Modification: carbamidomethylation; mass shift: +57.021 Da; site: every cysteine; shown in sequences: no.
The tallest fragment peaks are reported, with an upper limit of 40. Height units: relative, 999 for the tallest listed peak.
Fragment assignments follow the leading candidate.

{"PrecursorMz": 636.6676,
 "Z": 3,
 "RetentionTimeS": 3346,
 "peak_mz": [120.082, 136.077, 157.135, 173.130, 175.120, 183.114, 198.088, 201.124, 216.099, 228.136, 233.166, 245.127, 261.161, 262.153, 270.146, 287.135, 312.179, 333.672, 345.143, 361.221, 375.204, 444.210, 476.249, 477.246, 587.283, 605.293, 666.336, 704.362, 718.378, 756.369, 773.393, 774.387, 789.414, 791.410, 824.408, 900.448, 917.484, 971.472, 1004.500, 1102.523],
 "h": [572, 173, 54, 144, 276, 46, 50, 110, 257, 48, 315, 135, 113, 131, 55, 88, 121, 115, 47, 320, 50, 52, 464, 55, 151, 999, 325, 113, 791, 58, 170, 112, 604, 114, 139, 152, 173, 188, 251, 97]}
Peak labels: b5 605.293; y6 718.378; y7 789.414; immonium F 120.082; b4 476.249; y3 361.221; a2 233.166; y1 175.120; int. NT 216.099; y9 1004.500; y8 917.484; b7-18 773.393; y8-17 900.448; b5-18 587.283; int. SL-28 173.130; y15^2 824.408; y2-17 245.127; y2 262.153; b2 261.161; b6 704.362; int. SL 201.124; b10-17 1102.523; int. SQA 287.135; int. NTEV 444.210; b3 375.204; int. NT-18 198.088; int. LN 228.136; int. NTE 345.143; int. SL-18 183.114
Top candidate: FLNTEVSLSQALEDVSR
Confidence: near certain, 99%
PTMs: none; Chemical formula: C82H134N22O30; Precursor error: +9.1 ppm; Matched intensity: 83%; Protein's organism: Homo sapiens; Measured neutral mass: 1906.981 Da; Residues the ladder does not order: F1-L2, S7-L8, L12-D14

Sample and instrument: Species of origin: Homo sapiens. The data were collected using HCD fragmentation.